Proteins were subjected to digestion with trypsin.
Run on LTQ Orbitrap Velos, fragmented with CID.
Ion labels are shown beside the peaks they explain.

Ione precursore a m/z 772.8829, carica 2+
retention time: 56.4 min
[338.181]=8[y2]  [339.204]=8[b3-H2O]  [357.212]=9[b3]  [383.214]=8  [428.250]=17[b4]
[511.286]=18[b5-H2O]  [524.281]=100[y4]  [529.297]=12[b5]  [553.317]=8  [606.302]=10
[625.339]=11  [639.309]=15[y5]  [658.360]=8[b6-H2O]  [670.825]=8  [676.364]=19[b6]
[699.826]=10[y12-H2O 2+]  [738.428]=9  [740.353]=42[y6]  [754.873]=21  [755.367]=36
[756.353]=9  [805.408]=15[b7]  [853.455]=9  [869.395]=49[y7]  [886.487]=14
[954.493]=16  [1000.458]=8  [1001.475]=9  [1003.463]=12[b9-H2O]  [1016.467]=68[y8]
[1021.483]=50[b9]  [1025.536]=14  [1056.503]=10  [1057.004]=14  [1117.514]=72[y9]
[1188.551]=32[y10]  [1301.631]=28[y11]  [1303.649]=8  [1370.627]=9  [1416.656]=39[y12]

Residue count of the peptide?
It has 13 residues.

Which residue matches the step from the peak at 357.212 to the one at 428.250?
A gap of 71.038 fits alanine (A), residue mass 71.037.

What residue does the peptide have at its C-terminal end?
That is arginine (R).

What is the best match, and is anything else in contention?
1) KDLATFETDSVYR (confident)

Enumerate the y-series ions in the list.
y2, y4, y5, y6, y7, y8, y9, y10, y11 and y12.

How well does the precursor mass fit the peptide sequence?
The computed m/z is 772.8832; the error is therefore -0.4 ppm.

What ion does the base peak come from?
For m/z 524.281, the assignment is y4: the last 4 residues (SVYR), charge 1+.